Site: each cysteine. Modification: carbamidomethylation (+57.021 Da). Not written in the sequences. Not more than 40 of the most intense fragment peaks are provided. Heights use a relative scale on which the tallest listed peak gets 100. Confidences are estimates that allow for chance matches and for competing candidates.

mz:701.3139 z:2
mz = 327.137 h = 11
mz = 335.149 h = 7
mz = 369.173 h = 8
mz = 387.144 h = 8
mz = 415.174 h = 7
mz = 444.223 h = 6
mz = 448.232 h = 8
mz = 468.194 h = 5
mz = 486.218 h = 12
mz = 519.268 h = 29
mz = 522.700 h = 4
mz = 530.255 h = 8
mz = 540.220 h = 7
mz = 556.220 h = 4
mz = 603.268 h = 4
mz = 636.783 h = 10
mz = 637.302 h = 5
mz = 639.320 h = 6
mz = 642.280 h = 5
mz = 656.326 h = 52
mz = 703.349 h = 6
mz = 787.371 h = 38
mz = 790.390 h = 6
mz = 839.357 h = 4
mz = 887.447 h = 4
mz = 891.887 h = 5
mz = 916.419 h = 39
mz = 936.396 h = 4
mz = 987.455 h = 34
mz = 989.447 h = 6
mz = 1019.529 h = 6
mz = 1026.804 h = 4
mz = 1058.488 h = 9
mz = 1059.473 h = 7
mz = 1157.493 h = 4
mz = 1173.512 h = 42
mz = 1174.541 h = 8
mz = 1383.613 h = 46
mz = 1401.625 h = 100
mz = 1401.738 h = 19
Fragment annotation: y2 = 335.149, y3 = 448.232, b5 = 486.218, y4 = 519.268, y11(2+) = 636.783, y5 = 656.326, y6 = 787.371, y7 = 916.419, b9-H2O = 936.396, y8 = 987.455, y9 = 1058.488, y10 = 1173.512, precursor = 1401.625
ID: EVDAAEMHAICR, very high, 99%
Precursor error: -3.2 ppm | Bond coverage: 10 of 11 | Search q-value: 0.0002 | Taxon: Mus musculus | Neutral mass: 1400.613 Da

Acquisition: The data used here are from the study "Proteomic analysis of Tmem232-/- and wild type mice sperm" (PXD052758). Derived from Mus musculus. The sample: material: sperm from caudal epididymis; time: 8 weeks old; multiplexed genotypes: Tmem232 knockout and wild type. Proteolysis was carried out with trypsin. Measurements were performed with timsTOF Pro as the instrument. Fragment peaks have been charge-reduced to 1+ wherever their charge could be determined.